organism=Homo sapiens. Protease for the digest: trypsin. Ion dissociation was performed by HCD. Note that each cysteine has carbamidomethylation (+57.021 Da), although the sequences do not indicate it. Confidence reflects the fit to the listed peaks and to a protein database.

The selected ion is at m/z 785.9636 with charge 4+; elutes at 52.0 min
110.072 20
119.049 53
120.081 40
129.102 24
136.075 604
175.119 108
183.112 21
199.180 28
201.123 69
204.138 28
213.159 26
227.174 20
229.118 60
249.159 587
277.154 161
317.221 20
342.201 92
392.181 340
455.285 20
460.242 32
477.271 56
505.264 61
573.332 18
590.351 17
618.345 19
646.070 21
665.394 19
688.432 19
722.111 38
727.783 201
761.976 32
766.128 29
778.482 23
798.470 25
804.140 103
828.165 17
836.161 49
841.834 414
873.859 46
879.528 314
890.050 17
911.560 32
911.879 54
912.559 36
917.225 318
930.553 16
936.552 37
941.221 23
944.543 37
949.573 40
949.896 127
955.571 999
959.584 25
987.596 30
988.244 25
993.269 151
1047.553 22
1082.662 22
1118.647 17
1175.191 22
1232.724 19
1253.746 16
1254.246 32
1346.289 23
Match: YLDLILNDFVRQKFIIRSKIITYIR [99%]
Modified residues: none | Elemental formula: C149H242N38O36 | Theoretical neutral mass: 3139.8274 Da | Precursor mass error: -0.7 ppm | Bond coverage: 13 of 24 | Stretches of unproven order: F9-R11, Q12-K13, F14-K19, I21-I24
Identified fragments:
| m/z | ion |
|---|---|
| 120.081 | F immonium |
| 136.075 | Y immonium |
| 175.119 | y1 |
| 199.180 | internal LI-CO |
| 201.123 | internal LD-CO |
| 227.174 | internal LI |
| 229.118 | internal LD |
| 249.159 | a2 |
| 277.154 | b2 |
| 342.201 | internal LDL |
| 392.181 | b3 |
| 455.285 | internal LDLI |
| 477.271 | a4 |
| 505.264 | b4 |
| 590.351 | a5 |
| 618.345 | b5 |
| 665.394 | y5 |
| 727.783 | y17+++ |
| 761.976 | y12++ |
| 766.128 | y18+++ |
| 778.482 | y6 |
| 804.140 | y19+++ |
| 841.834 | y20+++ |
| 879.528 | y21+++ |
| 890.050 | y14++ |
| 917.225 | y22+++ |
| 955.571 | y23+++ |
| 959.584 | y15-NH3++ |
| 993.269 | y24+++ |
| 1082.662 | y17-NH3++ |
| 1253.746 | y20-NH3++ |
| 1254.246 | y20-NH3++ M+1 |